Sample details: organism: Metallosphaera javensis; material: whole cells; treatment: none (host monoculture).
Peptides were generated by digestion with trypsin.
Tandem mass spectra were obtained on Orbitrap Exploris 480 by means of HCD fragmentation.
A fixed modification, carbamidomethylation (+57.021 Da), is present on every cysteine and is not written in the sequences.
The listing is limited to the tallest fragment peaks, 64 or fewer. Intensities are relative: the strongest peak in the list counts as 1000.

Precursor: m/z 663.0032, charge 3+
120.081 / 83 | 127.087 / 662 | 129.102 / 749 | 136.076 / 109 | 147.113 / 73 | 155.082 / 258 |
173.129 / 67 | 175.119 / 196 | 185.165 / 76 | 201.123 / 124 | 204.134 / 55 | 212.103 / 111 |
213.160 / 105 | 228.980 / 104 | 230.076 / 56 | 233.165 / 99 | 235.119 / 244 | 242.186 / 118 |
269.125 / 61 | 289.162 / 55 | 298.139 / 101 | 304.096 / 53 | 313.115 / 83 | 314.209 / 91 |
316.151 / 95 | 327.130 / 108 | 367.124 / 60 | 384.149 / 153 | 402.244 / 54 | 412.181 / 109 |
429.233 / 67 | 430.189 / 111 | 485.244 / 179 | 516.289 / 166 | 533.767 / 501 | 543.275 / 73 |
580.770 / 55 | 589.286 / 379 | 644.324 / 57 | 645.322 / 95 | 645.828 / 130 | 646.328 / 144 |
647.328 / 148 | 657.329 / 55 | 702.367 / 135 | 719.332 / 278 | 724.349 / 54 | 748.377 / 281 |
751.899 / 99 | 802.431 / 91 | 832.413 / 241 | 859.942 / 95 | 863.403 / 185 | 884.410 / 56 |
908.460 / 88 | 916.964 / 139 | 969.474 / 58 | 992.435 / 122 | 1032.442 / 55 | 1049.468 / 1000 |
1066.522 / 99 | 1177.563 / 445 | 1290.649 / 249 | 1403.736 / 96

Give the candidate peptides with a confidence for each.
* GPNDTVIIKGEDTMNLNR (very high)

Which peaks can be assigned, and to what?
{"127.09": "a(2)", "155.08": "b(2)", "173.13": "internal-TV-CO", "175.12": "y(1)", "185.17": "internal-VI-CO", "201.12": "internal-TV", "212.10": "internal-PN", "213.16": "internal-VI", "230.08": "internal-ND", "242.19": "internal-IK", "269.13": "b(3)", "289.16": "y(2)", "298.14": "internal-DTV-H2O", "314.21": "internal-TVI", "316.15": "internal-DTV", "327.13": "internal-PND", "367.12": "b(4)-NH3", "384.15": "b(4)", "402.24": "y(3)", "429.23": "internal-DTVI", "516.29": "y(4)", "580.77": "y(10)-NH3 2+", "589.29": "y(10) 2+", "645.83": "y(11) 2+", "646.33": "y(11) 2+ isotope", "647.33": "y(5)", "657.33": "prec-NH3 3+", "702.37": "y(12) 2+", "748.38": "y(6)", "751.90": "y(13) 2+", "802.43": "y(14) 2+", "859.94": "y(15) 2+", "863.40": "y(7)", "916.96": "y(16) 2+", "1032.44": "y(9)-NH3", "1049.47": "y(9)", "1177.56": "y(10)", "1290.65": "y(11)", "1403.74": "y(12)"}